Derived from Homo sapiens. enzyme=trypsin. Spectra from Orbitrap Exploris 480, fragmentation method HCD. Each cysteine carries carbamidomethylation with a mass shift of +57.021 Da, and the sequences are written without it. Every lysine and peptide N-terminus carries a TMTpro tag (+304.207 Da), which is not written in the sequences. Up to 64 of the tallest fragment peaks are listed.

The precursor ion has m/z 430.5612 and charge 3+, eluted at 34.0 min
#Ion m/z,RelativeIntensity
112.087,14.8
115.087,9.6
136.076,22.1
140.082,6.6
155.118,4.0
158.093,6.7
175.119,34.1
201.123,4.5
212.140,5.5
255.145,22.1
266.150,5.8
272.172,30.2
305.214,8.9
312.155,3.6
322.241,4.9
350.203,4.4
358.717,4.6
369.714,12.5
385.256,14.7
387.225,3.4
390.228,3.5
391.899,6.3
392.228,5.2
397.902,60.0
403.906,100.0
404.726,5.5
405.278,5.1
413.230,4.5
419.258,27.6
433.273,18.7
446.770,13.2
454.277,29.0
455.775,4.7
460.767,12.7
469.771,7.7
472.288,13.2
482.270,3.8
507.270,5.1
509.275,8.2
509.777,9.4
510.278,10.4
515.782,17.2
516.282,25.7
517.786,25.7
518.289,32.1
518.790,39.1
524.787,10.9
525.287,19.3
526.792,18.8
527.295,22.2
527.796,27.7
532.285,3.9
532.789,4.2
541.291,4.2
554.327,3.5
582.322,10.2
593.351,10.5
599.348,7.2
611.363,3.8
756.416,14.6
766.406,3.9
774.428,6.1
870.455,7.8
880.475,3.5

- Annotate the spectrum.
  112.09	immonium R-NH3
136.08	immonium Y
158.09	y1-NH3
175.12	y1
255.15	y2-NH3
272.17	y2
305.21	whole tag
369.71	b3++
385.26	y3
387.23	y6-H3PO4++
397.90	prec-H3PO4+++
419.26	b1
454.28	y4-H3PO4
460.77	b5-H3PO4++
554.33	a2
582.32	b2

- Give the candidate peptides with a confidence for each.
  NYRS[Phospho]LPR (high, 99%)